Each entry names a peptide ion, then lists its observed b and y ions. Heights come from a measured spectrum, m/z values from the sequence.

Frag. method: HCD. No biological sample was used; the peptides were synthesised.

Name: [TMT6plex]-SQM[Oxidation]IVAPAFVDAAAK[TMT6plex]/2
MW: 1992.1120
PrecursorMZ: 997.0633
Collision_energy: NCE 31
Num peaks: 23
317.202 220 b1
376.276 659 y1
445.261 300 b2
447.313 460 y2
518.350 270 y3
559.824 20 y9^2
589.387 999 y4
592.296 280 b3
595.343 20 y10^2
704.414 250 y5
705.380 370 b4
803.482 140 y6
804.449 500 b5
875.486 599 b6
950.551 120 y7
1021.588 60 y8
1043.576 40 b8
1118.641 739 y9
1189.678 370 y10
1288.746 150 y11
1289.713 100 b10
1401.830 50 y12
1404.740 50 b11

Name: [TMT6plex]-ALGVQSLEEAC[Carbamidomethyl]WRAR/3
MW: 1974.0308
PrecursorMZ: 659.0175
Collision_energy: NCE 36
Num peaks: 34
175.119 999 y1
201.632 20 y3^2
246.156 200 y2
294.672 80 y4^2
301.207 440 b1
374.687 70 y5^2
402.257 40 y3
410.206 559 y6^2
414.291 210 b2
471.313 669 b3
474.727 390 y7^2
539.248 50 y8^2
570.381 849 b4
588.336 100 y4
595.790 50 y9^2
639.306 70 y10^2
698.440 470 b5
748.367 120 y5
752.870 60 y12^2
781.381 250 y13^2
785.472 609 b6
819.404 150 y6
837.923 330 y14^2
865.448 300 b13^2
898.556 140 b7
900.967 270 b14^2
948.447 110 y7
1027.599 200 b8
1077.489 90 y8
1156.641 110 b9
1227.678 60 b10
1277.606 60 y10
1387.709 40 b11
1405.664 30 y11

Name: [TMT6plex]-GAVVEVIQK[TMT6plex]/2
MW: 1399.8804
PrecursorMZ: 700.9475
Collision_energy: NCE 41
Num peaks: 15
287.192 350 b1
358.229 879 b2
376.276 380 y1
457.297 859 b3
504.334 320 y2
556.366 470 b4
617.418 220 y3
685.408 999 b5
716.487 100 y4
784.477 340 b6
845.529 70 y5
897.561 90 b7
944.598 50 y6
1025.619 20 b8
1043.666 20 y7

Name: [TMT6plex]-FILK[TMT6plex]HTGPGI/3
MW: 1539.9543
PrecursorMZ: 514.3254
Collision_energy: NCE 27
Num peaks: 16
189.123 20 y2
286.176 559 y3
343.198 260 y4
377.239 10 b1
444.245 220 y5
469.785 10 y7^2
480.836 280 b4^2
490.323 40 b2
526.327 10 y8^2
549.365 999 b5^2
581.304 60 y6
582.869 10 y9^2
599.889 519 b6^2
603.407 10 b3
628.400 739 b7^2
705.437 30 b9^2

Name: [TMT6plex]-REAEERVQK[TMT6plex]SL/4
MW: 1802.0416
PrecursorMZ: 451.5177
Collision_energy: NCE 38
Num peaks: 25
132.102 220 y1
193.639 260 b1^2
219.134 300 y2
258.161 190 b2^2
293.679 60 b3^2
334.184 170 b6^3
358.200 270 b4^2
386.271 50 b1
409.893 80 b8^3
422.722 260 b5^2
480.314 90 y6^2
500.772 100 b6^2
515.314 70 b2
528.979 40 b9^3
544.835 529 y7^2
550.307 999 b7^2
576.392 300 y3
586.351 30 b3
609.356 340 y8^2
614.336 230 b8^2
644.875 270 y9^2
704.450 100 y4
709.396 140 y10^2
715.394 50 b4
803.519 90 y5